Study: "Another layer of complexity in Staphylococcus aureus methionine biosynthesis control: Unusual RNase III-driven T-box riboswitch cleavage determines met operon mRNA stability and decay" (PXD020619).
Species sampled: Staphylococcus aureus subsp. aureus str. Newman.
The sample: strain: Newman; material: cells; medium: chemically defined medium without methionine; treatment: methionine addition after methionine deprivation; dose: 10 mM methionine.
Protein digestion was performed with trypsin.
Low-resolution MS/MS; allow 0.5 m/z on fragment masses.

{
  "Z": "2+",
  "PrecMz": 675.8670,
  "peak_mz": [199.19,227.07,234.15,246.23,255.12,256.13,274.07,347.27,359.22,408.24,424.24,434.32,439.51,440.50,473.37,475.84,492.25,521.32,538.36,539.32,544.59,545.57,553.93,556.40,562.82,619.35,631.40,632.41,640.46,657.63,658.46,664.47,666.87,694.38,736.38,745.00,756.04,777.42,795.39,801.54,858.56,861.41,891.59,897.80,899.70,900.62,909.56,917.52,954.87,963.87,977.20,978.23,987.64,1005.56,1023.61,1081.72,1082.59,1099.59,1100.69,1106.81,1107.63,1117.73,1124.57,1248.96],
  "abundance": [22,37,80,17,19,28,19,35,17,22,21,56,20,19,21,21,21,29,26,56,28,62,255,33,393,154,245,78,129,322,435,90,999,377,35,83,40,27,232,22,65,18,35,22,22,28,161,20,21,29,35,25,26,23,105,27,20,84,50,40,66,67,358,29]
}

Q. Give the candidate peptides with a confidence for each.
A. LLTNNTPYSISK
Estimated confidence: confident, 99%

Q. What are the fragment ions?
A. {"199.19": "a2", "234.15": "y2", "347.27": "y3", "424.24": "b4-H2O", "434.32": "y4", "538.36": "b5-H2O", "539.32": "b5-NH3", "553.93": "y10-H2O(2+)", "556.40": "b5", "562.82": "y10(2+)", "619.35": "y11(2+)", "640.46": "b6-NH3", "666.87": "precursor-H2O(2+)", "694.38": "y6", "736.38": "b7-H2O", "777.42": "y7-H2O", "795.39": "y7", "891.59": "y8-H2O", "900.62": "b8-NH3", "909.56": "y8", "917.52": "b8", "987.64": "b9-NH3", "1005.56": "y9-H2O", "1023.61": "y9", "1099.59": "b10-H2O", "1107.63": "y10-NH3", "1117.73": "b10", "1124.57": "y10"}

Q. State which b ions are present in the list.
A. b5, b8 and b10.